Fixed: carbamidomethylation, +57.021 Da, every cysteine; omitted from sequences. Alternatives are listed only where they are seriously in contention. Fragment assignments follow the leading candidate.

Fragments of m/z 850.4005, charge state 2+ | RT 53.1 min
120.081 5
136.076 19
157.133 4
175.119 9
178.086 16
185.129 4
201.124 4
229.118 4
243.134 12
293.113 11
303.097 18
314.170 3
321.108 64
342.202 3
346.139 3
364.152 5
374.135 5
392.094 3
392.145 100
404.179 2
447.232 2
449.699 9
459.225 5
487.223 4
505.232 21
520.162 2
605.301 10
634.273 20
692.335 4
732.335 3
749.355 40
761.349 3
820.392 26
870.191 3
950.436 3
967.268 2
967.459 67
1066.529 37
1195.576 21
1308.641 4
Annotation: 175.119 -> y1, 447.232 -> y4, 605.301 -> y6, 692.335 -> y7, 749.355 -> y8, 820.392 -> y9, 967.459 -> y10, 1066.529 -> y11, 1195.576 -> y12, 321.108 -> b2, 392.145 -> b3, 505.232 -> b4, 634.273 -> b5, 732.335 -> y8-NH3, 950.436 -> y10-NH3, 303.097 -> b2-H2O, 374.135 -> b3-H2O, 487.223 -> b4-H2O, 178.086 -> a1, 293.113 -> a2, 364.152 -> a3, 157.133 -> int. AL-CO, 185.129 -> int. AL, 201.124 -> int. EV-CO, 229.118 -> int. EV, 243.134 -> int. LE, 314.170 -> int. ALE, 342.202 -> int. LEV, 120.081 -> Imm-F, 136.076 -> Imm-Y
Best hit: (+42.01)-YDALEVFAGSGTSGQR
Reliability: 0.99
PTMs: acetylation on the N-terminus | Molecular formula: C73H110N20O27 | Calculated mass: 1698.7849 Da | Intensity explained: 94% | Bond coverage: 11 of 15 | Source protein: Procollagen C-endopeptidase enhancer 1 (PCOLCE, Q15113) | Protein's organism: Homo sapiens | Residues whose order the peaks leave open: Y1-D2, G11-T12, S13-Q15

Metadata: The material is from Homo sapiens. Sample conditions: health: Merkel cell carcinoma; material: extracellular vesicles (exosomes) from cell culture; strain: MCC26. The enzyme used for digestion was trypsin. The fragments were produced by HCD.